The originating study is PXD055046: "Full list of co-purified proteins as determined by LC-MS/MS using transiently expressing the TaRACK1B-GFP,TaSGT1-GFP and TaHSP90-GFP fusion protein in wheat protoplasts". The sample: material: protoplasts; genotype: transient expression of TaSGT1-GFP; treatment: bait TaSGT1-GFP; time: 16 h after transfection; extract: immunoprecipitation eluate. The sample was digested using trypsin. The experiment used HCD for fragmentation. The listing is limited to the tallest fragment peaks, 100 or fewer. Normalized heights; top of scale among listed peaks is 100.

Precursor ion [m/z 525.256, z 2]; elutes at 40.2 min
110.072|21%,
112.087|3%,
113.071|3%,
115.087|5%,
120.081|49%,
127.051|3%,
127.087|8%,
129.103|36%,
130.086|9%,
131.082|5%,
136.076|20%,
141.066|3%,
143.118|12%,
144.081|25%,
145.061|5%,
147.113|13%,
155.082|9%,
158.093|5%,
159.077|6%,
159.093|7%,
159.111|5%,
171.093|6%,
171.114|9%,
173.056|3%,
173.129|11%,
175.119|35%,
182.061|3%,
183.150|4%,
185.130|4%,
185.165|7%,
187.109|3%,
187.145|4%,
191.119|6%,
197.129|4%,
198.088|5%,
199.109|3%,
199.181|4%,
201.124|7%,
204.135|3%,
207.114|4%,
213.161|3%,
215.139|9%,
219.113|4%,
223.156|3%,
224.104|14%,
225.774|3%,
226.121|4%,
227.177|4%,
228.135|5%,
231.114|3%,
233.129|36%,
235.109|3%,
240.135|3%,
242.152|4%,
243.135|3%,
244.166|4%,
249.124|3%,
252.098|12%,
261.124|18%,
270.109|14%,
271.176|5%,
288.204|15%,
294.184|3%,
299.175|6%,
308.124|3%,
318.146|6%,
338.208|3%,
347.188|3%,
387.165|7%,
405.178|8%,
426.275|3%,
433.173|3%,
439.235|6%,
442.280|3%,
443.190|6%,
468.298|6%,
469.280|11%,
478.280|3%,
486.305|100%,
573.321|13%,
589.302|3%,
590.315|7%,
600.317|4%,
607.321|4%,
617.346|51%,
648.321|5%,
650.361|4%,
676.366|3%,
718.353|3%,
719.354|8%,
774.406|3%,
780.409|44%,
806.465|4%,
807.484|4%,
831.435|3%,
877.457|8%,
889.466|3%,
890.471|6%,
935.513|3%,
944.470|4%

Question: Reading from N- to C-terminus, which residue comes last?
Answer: R = arginine.

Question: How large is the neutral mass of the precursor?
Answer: 1048.497 Da [(m/z − 1.00728) × 2].

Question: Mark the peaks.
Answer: 175.119 y1 +R | 288.204 y2 +L | 486.305 y4 +PT | 617.346 y5 +M | 780.409 y6 +Y | 877.457 y7 +P | 439.235 y7(2+) | 173.056 b2 +DG | 270.109 b3 +P | 433.173 b4 +Y | 158.093 y1-NH3 | 271.176 y2-NH3 | 468.298 y4-H2O | 469.280 y4-NH3 | 600.317 y5-NH3 | 252.098 b3-H2O | 145.061 a2 | 405.178 a4 | 318.146 int GPY | 112.087 Imm-R-NH3 | 136.076 Imm-Y

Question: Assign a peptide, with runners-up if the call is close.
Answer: DGPYMPTLR - 99%

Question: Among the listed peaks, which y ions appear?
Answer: y1, y2, y4, y5, y6 and y7.